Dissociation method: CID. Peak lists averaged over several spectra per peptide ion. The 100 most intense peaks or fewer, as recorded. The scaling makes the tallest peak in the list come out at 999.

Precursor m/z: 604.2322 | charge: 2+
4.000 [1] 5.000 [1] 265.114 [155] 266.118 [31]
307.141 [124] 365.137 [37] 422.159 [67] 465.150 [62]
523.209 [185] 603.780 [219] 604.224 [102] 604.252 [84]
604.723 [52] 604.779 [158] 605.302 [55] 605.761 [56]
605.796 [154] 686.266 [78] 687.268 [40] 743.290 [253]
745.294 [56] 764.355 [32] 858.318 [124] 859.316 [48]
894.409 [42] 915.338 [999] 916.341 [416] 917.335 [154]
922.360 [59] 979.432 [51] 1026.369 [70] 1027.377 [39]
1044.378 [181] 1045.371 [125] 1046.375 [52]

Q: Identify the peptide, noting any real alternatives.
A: YEGDGYTDC[+57.0215]K
P(correct): 99%
Also possible: none in contention

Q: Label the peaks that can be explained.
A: 307.141 y2 | 422.159 y3 | 523.209 y4 | 686.266 y5 | 743.290 y6 | 858.318 y7 | 915.338 y8 | 1044.378 y9 | 465.150 b4 | 1026.369 y9-H2O | 265.114 a2 | 604.224 p²⁺ | 266.118 a2 iso1 | 604.723 p²⁺ iso1 | 687.268 y5 iso1 | 859.316 y7 iso1 | 916.341 y8 iso1 | 917.335 y8 iso2 | 1027.377 y9-H2O iso1 | 1045.371 y9 iso1 | 1046.375 y9 iso2

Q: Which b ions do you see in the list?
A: b4.

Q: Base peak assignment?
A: m/z 915.338 corresponds to y8, i.e. the last 8 residues (GDGYTDCK), charge 1+.

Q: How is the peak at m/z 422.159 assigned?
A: The peak at m/z 422.159 belongs to y3, i.e. the last 3 residues (DCK), charge 1+.